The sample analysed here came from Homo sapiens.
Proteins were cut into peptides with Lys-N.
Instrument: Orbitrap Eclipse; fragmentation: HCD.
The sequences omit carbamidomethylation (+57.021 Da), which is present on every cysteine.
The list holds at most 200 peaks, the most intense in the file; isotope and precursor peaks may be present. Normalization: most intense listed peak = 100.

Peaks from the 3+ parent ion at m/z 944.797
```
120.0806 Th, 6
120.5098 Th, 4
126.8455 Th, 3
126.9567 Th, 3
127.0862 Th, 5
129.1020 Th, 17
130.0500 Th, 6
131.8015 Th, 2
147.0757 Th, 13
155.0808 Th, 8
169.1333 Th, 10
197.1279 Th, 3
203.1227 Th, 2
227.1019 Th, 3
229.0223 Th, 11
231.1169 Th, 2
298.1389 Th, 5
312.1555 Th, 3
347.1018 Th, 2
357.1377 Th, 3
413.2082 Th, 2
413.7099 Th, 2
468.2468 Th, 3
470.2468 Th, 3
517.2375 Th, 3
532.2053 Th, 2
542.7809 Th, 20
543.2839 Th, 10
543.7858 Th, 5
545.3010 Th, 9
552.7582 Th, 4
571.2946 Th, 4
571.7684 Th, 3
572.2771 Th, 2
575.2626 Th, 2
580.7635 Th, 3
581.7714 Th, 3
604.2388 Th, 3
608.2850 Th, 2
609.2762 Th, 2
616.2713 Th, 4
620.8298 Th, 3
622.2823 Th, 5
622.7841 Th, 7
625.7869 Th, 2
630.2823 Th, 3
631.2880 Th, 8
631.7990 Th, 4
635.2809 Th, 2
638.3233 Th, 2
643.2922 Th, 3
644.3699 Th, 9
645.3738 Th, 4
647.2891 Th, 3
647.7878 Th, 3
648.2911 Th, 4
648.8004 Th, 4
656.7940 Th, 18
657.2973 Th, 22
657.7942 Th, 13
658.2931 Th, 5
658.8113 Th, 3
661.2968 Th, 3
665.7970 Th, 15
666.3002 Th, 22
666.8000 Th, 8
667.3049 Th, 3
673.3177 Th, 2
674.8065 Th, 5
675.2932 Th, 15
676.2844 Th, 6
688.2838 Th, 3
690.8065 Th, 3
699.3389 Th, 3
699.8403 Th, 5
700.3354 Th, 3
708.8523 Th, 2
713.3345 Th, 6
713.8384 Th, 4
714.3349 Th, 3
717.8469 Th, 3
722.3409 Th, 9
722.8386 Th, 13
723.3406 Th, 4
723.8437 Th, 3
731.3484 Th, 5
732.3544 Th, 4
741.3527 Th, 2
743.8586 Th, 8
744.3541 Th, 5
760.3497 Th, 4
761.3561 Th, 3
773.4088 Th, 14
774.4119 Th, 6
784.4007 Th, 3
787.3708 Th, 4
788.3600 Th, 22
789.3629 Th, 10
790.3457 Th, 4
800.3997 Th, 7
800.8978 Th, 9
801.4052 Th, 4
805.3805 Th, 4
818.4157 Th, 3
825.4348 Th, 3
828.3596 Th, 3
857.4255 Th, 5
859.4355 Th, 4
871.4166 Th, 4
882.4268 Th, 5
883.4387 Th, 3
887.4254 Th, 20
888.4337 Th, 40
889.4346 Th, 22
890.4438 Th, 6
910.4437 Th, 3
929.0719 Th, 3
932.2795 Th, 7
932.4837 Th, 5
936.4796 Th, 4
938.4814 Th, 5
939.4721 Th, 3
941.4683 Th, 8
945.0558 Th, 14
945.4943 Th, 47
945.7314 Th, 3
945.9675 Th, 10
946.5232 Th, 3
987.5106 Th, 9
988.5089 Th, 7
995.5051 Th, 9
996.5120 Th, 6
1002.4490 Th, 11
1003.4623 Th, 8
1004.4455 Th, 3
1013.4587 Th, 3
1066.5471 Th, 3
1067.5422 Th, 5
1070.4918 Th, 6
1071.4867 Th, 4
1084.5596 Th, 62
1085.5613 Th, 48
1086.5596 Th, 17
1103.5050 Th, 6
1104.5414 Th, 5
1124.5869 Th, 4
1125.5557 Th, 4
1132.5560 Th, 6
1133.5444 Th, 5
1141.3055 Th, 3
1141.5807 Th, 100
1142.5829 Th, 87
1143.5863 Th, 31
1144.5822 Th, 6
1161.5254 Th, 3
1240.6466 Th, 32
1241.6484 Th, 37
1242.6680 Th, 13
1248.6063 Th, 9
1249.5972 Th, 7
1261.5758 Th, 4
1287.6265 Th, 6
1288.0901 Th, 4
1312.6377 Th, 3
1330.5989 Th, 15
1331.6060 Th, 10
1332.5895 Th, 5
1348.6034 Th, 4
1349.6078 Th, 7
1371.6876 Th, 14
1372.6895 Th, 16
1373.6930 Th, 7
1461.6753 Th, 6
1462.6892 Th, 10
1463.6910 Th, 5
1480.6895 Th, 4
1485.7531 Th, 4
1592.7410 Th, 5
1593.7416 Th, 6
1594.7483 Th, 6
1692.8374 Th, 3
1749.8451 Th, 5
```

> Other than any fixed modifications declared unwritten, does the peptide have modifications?
Modifications to report: none.

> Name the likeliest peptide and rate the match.
KEGCEAIVDTGTSLMVGPVDEVRELQ, probability 0.99

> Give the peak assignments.
127.09 = int GP-28, 130.05 = y1-17, 147.08 = y1, 155.08 = int GP, 169.13 = int PV-28, 197.13 = int PV, 231.12 = int MV, 298.14 = b3-17, 312.16 = int PVD, 347.10 = int EGC, 542.78 = y9^2, 543.28 = y9^2 iso1, 543.79 = y9^2 iso2, 545.30 = y4, 571.29 = y10^2, 571.77 = b11-18^2, 580.76 = b11^2, 604.24 = b5, 620.83 = y11^2, 622.28 = b12-18^2, 622.78 = b12-17^2, 631.29 = b12^2, 644.37 = y5, 645.37 = y5 iso1, 665.80 = b13-18^2, 666.30 = b13-17^2, 666.80 = b13-17^2 iso1, 667.30 = b13-17^2 iso2, 674.81 = b13^2, 722.34 = b14-18^2, 722.84 = b14-17^2, 723.34 = b14-17^2 iso1, 723.84 = b14-17^2 iso2, 731.35 = b14^2, 773.41 = y6, 774.41 = y6 iso1, 788.36 = b7, 789.36 = b7 iso1, 859.44 = a8, 871.42 = y7-17, 887.43 = b8, 888.43 = y7, 889.43 = y7 iso1, 890.44 = y7 iso2, 987.51 = y8, 988.51 = y8 iso1, 1002.45 = b9, 1066.55 = y9-18, 1067.54 = y9-17, 1084.56 = y9, 1085.56 = y9 iso1, 1086.56 = y9 iso2, 1103.51 = b10, 1141.58 = y10, 1142.58 = y10 iso1, 1143.59 = y10 iso2, 1144.58 = y10 iso3, 1240.65 = y11, 1241.65 = y11 iso1, 1261.58 = b12, 1330.60 = b13-18, 1331.61 = b13-18 iso1, 1348.60 = b13, 1371.69 = y12, 1372.69 = y12 iso1, 1373.69 = y12 iso2, 1461.68 = b14, 1462.69 = b14 iso1, 1463.69 = b14 iso2, 1592.74 = b15, 1593.74 = b15 iso1, 1594.75 = b15 iso2

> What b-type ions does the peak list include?
b5, b7, b8, b9, b10, b11, b12, b13, b14 and b15.